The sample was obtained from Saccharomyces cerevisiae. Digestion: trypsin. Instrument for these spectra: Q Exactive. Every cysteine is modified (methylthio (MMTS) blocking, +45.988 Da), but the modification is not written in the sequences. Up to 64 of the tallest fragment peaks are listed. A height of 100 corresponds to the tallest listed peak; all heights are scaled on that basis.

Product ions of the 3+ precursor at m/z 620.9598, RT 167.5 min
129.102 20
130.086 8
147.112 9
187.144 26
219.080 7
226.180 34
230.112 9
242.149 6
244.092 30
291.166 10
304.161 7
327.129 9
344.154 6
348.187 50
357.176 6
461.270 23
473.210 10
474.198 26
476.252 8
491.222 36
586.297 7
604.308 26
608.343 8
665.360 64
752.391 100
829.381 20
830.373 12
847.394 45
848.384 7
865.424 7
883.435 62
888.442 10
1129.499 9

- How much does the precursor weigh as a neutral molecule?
  Neutral mass: 1859.858 Da; formula: (m/z − 1.00728) × 3.

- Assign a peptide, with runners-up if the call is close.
  QTNFLQDMMSGFLGGSK 0.99

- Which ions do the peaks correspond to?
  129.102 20 y1-H2O
130.086 8 y1-NH3
147.112 9 y1
187.144 26 none
219.080 7 int MS
226.180 34 none
230.112 9 b2
242.149 6 int LQ
244.092 30 int QD
291.166 10 y3
304.161 7 none
327.129 9 b3-NH3
344.154 6 b3
348.187 50 y4
357.176 6 int LQD
461.270 23 y5
473.210 10 b4-H2O
474.198 26 b4-NH3
476.252 8 int TNFL
491.222 36 b4
586.297 7 b5-H2O
604.308 26 b5
608.343 8 y6
665.360 64 y7
752.391 100 y8
829.381 20 b7-H2O
830.373 12 b7-NH3
847.394 45 b7
848.384 7 none
865.424 7 y9-H2O
883.435 62 y9
888.442 10 none
1129.499 9 y11

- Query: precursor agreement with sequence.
  The error is +1.6 ppm, given a calculated m/z of 620.9588.